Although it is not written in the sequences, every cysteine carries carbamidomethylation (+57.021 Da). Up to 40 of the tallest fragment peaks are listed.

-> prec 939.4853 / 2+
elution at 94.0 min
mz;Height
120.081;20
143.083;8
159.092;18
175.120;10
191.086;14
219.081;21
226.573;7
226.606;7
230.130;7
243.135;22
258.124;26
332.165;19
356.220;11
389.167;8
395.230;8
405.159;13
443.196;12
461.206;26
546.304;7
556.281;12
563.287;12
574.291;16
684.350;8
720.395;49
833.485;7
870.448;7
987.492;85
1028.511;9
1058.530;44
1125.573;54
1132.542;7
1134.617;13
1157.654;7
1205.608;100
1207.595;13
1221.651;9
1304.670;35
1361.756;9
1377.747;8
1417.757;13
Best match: SMLELVFAPAEEWISR
Confidence: 99%
Mods: none | Formula: C86H132N20O25S | Intensity explained: 61%
Identified fragments:
* 120.081 = imm F
* 159.092 = imm W
* 175.120 = y1
* 191.086 = a2
* 219.081 = b2
* 243.135 = int. LE
* 332.165 = b3
* 356.220 = int. LEL
* 443.196 = b4-H2O
* 461.206 = b4
* 556.281 = b5-H2O
* 574.291 = b5
* 987.492 = y8
* 1058.530 = y9
* 1205.608 = y10
* 1304.670 = y11
* 1417.757 = y12

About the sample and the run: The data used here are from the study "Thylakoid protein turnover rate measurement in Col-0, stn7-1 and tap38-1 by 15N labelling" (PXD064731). The biological material was derived from Arabidopsis thaliana. Conditions of this sample: strain: Col-0; genotype: wild type; treatment: 15N metabolic labelling. Enzyme: trypsin. Spectra from Orbitrap Exploris 240, fragmentation method HCD.